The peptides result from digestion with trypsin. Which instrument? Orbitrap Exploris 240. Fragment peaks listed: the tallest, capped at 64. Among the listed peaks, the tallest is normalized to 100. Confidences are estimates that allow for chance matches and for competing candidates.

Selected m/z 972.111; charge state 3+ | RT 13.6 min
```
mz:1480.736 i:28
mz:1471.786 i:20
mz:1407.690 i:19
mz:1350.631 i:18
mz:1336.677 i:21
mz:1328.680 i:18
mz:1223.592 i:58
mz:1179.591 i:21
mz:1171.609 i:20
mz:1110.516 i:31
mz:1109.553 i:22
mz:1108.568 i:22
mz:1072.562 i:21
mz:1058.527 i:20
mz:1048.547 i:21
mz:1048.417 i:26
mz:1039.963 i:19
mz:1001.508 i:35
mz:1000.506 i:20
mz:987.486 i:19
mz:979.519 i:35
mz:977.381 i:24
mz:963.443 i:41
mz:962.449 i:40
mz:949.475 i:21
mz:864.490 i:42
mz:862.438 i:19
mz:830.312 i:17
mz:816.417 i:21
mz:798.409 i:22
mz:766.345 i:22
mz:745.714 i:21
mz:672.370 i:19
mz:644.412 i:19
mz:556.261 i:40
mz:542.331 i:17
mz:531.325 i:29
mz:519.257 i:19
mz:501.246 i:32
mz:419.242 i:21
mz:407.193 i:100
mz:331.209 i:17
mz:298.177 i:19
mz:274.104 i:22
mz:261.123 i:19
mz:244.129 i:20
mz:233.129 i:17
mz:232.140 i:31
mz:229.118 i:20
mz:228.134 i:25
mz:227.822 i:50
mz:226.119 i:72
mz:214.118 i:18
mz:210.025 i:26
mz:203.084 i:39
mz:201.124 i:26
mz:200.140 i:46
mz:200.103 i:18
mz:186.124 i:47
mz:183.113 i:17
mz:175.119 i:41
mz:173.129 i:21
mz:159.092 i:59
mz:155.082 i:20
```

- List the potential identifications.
  * EFHDDWFATGDLGSLDEDGYLSIVGR [99%]

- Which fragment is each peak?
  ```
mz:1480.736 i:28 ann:y14
mz:1471.786 i:20 ann:?
mz:1407.690 i:19 ann:?
mz:1350.631 i:18 ann:?
mz:1336.677 i:21 ann:y12
mz:1328.680 i:18 ann:?
mz:1223.592 i:58 ann:y11
mz:1179.591 i:21 ann:?
mz:1171.609 i:20 ann:?
mz:1110.516 i:31 ann:?
mz:1109.553 i:22 ann:?
mz:1108.568 i:22 ann:y10
mz:1072.562 i:21 ann:?
mz:1058.527 i:20 ann:?
mz:1048.547 i:21 ann:?
mz:1048.417 i:26 ann:b8
mz:1039.963 i:19 ann:?
mz:1001.508 i:35 ann:?
mz:1000.506 i:20 ann:?
mz:987.486 i:19 ann:?
mz:979.519 i:35 ann:y9
mz:977.381 i:24 ann:b7
mz:963.443 i:41 ann:?
mz:962.449 i:40 ann:?
mz:949.475 i:21 ann:?
mz:864.490 i:42 ann:y8
mz:862.438 i:19 ann:?
mz:830.312 i:17 ann:b6
mz:816.417 i:21 ann:?
mz:798.409 i:22 ann:?
mz:766.345 i:22 ann:?
mz:745.714 i:21 ann:?
mz:672.370 i:19 ann:?
mz:644.412 i:19 ann:y6
mz:556.261 i:40 ann:?
mz:542.331 i:17 ann:?
mz:531.325 i:29 ann:y5
mz:519.257 i:19 ann:?
mz:501.246 i:32 ann:?
mz:419.242 i:21 ann:?
mz:407.193 i:100 ann:?
mz:331.209 i:17 ann:y3
mz:298.177 i:19 ann:?
mz:274.104 i:22 ann:int(TGD)
mz:261.123 i:19 ann:?
mz:244.129 i:20 ann:?
mz:233.129 i:17 ann:?
mz:232.140 i:31 ann:y2
mz:229.118 i:20 ann:?
mz:228.134 i:25 ann:?
mz:227.822 i:50 ann:?
mz:226.119 i:72 ann:?
mz:214.118 i:18 ann:?
mz:210.025 i:26 ann:?
mz:203.084 i:39 ann:?
mz:201.124 i:26 ann:?
mz:200.140 i:46 ann:?
mz:200.103 i:18 ann:?
mz:186.124 i:47 ann:?
mz:183.113 i:17 ann:?
mz:175.119 i:41 ann:y1
mz:173.129 i:21 ann:?
mz:159.092 i:59 ann:imm. W
mz:155.082 i:20 ann:?
```

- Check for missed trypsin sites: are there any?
  No missed cleavages.